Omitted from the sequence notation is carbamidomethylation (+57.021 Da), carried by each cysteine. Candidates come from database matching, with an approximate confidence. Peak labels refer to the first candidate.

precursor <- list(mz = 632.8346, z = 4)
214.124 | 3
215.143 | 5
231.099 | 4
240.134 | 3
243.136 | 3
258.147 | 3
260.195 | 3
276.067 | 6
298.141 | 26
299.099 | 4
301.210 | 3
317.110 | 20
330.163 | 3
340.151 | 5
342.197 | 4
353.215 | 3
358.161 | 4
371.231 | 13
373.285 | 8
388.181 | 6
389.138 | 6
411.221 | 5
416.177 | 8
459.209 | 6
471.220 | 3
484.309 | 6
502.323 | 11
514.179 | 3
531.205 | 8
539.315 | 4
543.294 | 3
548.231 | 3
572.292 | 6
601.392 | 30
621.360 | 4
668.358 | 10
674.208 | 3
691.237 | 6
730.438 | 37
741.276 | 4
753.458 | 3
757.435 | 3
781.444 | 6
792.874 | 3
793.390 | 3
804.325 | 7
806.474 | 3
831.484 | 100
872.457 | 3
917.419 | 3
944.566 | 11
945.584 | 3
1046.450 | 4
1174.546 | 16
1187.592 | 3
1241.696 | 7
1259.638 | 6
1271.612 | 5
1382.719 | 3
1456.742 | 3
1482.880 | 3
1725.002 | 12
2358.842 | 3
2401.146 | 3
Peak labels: 260.195 [y2+ +LK] | 373.285 [y3+ +L] | 502.323 [y4+ +E] | 601.392 [y5+ +V] | 730.438 [y6+ +E] | 831.484 [y7+ +T] | 944.566 [y8+ +I] | 1241.696 [y11+ +PAE] | 621.360 [y11++] | 1482.880 [y13+ +KL] | 806.474 [y14++ +E] | 1725.002 [y15+ +I] | 317.110 [b3+ +DSN] | 416.177 [b4+ +V] | 531.205 [b5+ +D] | 691.237 [b6+ +C] | 804.325 [b7+ +I] | 917.419 [b8+ +I] | 1046.450 [b9+ +E] | 1174.546 [b10+ +K] | 792.874 [b14++] | 484.309 [y4-H2O+] | 299.099 [b3-H2O+] | 514.179 [b5-NH3+] | 674.208 [b6-NH3+] | 388.181 [a4+] | 231.099 [int TE] | 240.134 [int EK-H2O] | 243.136 [int IE] | 258.147 [int EK] | 276.067 [int DC] | 298.141 [int PAE] | 340.151 [int EVE-H2O] | 358.161 [int EVE] | 371.231 [int IEK] | 411.221 [int LPAE] | 459.209 [int TEVE]
Top hit: DSNVDCIIEKLPAEITEVELLK
Estimated confidence: secure
Modified residues: only the fixed ones
Elemental formula: C110H186N26O39S
Calculated monoisotopic mass: 2527.3091 Da
Matched intensity: 80%
Bonds covered: 16 of 21
Protein's organism: Saccharomyces cerevisiae
Order taken from the database: D1-N3, P12-E14, L21-K22

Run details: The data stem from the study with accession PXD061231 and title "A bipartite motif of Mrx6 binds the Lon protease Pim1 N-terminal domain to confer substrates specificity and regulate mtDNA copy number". Species sampled: Saccharomyces cerevisiae. Proteins were digested with trypsin. The instrument used was impact II. Fragments with a clear isotope pattern were recalculated as singly charged ions.